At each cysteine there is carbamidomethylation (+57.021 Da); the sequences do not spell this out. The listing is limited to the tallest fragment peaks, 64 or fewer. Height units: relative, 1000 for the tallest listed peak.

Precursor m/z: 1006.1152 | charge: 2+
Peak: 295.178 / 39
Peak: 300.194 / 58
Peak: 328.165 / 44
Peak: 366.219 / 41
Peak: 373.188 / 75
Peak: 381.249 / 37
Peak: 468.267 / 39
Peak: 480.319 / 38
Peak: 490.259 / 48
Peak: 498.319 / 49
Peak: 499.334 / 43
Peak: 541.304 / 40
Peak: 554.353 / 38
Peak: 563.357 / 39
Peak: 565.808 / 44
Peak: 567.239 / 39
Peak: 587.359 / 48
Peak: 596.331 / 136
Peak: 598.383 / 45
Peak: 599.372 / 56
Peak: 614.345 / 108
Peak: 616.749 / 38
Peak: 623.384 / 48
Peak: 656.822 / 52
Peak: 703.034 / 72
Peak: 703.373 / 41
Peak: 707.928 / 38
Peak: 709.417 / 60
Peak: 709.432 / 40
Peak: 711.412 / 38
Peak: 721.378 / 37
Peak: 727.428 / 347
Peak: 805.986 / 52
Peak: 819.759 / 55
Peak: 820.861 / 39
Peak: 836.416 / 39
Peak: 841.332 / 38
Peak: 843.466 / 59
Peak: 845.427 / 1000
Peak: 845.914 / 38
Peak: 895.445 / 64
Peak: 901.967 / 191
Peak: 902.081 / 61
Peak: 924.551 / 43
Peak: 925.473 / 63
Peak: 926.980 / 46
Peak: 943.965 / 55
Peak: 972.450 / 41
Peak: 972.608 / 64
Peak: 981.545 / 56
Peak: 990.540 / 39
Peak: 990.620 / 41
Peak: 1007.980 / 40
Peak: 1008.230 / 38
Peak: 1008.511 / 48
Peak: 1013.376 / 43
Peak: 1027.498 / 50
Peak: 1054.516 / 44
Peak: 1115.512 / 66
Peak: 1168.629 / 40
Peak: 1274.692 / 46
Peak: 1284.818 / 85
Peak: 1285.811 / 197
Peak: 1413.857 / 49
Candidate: ILSAITQPVVVVAIVGLYR - 60%
Observed mass: 2010.216 Da
Assignments: {"480.319": "b_5-H2O", "498.319": "b_5", "599.372": "b_6", "709.417": "b_7-H2O", "727.428": "b_7", "1284.818": "y_12"}

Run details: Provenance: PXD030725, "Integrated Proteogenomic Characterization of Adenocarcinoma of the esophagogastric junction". The biological material was derived from Homo sapiens. Conditions of this sample: material: esophagogastric junction tissue. Digestion of the proteins employed trypsin. These spectra were measured on autoflex.